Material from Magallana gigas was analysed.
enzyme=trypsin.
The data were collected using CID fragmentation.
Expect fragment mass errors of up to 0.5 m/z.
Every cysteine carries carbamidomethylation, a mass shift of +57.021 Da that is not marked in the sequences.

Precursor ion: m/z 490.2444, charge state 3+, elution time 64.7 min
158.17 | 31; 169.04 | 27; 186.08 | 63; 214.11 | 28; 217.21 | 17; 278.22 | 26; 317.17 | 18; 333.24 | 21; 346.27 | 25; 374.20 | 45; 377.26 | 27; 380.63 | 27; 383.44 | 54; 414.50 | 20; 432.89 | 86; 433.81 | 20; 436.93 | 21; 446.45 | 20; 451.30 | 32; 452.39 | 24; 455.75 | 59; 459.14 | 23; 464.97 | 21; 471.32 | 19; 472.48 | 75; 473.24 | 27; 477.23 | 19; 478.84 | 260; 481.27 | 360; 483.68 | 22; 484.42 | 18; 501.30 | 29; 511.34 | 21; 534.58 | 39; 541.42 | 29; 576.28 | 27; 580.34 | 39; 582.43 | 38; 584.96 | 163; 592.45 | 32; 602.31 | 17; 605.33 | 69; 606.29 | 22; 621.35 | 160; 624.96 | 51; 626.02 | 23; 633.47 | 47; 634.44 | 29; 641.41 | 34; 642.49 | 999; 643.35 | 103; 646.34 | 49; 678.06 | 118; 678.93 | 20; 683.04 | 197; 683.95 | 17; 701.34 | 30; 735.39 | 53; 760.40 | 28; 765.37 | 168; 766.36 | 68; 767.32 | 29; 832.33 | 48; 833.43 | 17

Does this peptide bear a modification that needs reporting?
No, nothing to report.

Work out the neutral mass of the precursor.
Multiplying (m/z − 1.00728) by 3 gives a neutral mass of 1467.711 Da.

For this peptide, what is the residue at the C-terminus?
Arginine, R.

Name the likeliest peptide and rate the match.
NADSRPTFEYLR [confident]

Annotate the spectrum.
{"b(2)": 186.08, "y(3)": 451.30, "y(8)++": 541.42, "y(4)": 580.34, "y(9)++": 584.96, "b(6)": 641.41, "y(10)++": 642.49, "y(11)++": 678.06}

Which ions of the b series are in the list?
b2 and b6.

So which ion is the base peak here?
m/z 642.49 corresponds to y(10)++, i.e. the last 10 residues (DSRPTFEYLR), charge 2+.

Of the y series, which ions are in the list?
y3, y4, y8, y9, y10 and y11.

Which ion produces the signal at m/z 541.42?
The annotation at m/z 541.42 is y(8)++, which stands for the last 8 residues (RPTFEYLR), charge 2+.